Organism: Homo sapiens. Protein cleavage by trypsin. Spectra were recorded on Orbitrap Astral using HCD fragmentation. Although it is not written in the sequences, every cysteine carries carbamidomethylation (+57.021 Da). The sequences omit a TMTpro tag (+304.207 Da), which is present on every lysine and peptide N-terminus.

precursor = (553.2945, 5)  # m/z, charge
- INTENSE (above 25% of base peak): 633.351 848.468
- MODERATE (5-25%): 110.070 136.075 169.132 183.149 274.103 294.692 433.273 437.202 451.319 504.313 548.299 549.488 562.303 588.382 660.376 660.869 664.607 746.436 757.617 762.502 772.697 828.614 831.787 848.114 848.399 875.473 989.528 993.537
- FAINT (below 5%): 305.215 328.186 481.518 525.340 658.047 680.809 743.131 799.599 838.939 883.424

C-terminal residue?
It is lysine (K).

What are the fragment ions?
{"immonium H": 110.070, "immonium Y": 136.075, "internal TGD": 274.103, "y2 2+": 294.692, "tag ion": 305.215, "b1": 433.273, "y1": 451.319, "b2": 504.313, "y7 2+": 562.303, "y2": 588.382, "b3": 633.351, "y9 2+": 660.376, "b4": 746.436, "y12 2+": 838.939, "b5": 875.473, "b6": 989.528}

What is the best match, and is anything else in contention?
QAEIENPLEDPVTGDYVHK
Confidence: 99%
Could also be: none

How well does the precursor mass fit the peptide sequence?
Error -2.1 ppm vs. calculated m/z 553.2957.

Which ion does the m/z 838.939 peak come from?
Identity of m/z 838.939: y12 2+ - the last 12 residues (LEDPVTGDYVHK), charge 2+.

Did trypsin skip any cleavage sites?
No missed sites.

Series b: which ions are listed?
b1, b2, b3, b4, b5 and b6.